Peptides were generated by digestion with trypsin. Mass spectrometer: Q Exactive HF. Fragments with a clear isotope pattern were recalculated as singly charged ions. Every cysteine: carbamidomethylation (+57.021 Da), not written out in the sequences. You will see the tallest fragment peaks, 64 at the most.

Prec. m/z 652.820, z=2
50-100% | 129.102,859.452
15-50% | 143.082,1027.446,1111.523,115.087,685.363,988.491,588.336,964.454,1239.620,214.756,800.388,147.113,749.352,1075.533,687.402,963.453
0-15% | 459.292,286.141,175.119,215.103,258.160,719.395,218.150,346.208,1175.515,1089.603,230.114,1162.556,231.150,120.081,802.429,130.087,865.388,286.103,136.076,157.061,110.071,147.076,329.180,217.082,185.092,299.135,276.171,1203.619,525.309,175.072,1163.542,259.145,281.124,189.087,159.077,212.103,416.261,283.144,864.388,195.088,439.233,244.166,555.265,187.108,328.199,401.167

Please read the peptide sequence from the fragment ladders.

Precursor m/z = 652.820, charge = 2+, neutral mass = 1303.625 Da.

The y ions, taken from the C-terminus, build up from water plus a proton (19.018):
y1 147.113: +128.095 = K
y2 218.150: +71.037 = A
y3 346.208: +128.058 = Q
y4 459.292: +113.084 = L/I
y5 588.336: +129.044 = E
y6 687.402: +99.066 = V
y7 802.429: +115.027 = D
y8 859.452: +57.023 = G
y9 988.491: +129.039 = E
y10 1075.533: +87.042 = S
y11 1162.556: +87.023 = S
Step from the last y ion to MH+: 142.08 = a mass that would fit A + A

b series, reading in from the N-terminus, initial value a proton (1.007):
b2 143.082: +142.075 = a mass that would fit A + A
b3 230.114: +87.032 = S

So far the sequence reads <142.075>SSEGDVELQAK, with masses in place of the unread parts. Mass does not tell L from I, so L stands for either.

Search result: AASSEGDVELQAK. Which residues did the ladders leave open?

Gap 142.075 -> AA (142.074)
Calculated mass 1303.626 Da; observed 1303.625 Da.

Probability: 99%
Ions assigned:
- y1, 147.113
- y2, 218.150
- y3, 346.208
- y4, 459.292
- y5, 588.336
- y6, 687.402
- y7, 802.429
- y8, 859.452
- y9, 988.491
- y10, 1075.533
- y11, 1162.556
- b2, 143.082
- b3, 230.114
- y1-H2O, 129.102
- y1-NH3, 130.087
- y3-H2O, 328.199
- y3-NH3, 329.180
- b3-H2O, 212.103
- b4-H2O, 299.135
- a2, 115.087
- int(EGDV), 401.167